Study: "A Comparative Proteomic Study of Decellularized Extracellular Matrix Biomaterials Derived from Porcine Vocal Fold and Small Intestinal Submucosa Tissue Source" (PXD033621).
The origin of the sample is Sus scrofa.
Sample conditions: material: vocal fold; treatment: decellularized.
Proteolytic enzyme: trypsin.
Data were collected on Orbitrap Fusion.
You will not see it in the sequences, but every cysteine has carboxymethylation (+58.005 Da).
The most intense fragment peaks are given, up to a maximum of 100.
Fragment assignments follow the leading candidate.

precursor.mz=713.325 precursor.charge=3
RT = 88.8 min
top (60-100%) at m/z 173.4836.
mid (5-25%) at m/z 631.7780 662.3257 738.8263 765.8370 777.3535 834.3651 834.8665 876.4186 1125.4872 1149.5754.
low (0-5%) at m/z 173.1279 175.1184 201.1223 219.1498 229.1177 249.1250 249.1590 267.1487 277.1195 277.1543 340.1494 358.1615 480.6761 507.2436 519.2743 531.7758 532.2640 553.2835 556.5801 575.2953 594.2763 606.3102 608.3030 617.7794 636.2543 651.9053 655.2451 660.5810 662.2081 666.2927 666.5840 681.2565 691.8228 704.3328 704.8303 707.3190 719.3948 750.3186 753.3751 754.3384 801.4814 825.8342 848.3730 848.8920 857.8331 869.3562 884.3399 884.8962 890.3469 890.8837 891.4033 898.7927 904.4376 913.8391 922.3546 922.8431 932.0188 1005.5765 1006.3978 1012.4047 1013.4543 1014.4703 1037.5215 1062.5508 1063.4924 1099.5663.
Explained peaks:
y1 175.12
a2 201.12
b2 229.12
b3-H2O 340.15
b3 358.16
y8^2 507.24
y14^3 594.28
b5 608.30
b10^2 631.78
y5 662.33
precursor-H2O^3 707.32
b12^2 738.83
y12^2 765.84
y6 777.35
y13^2 834.37
y13^2+i 834.87
y7 876.42
b7 884.34
b8 1012.40
b9 1125.49
Sequences that fit:
1. [Formyl]-LSELHCDQLHVDPENFR - 55%
2. LS[Formyl]ELHCDQLHVDPENFR - 30%
3. other - 15%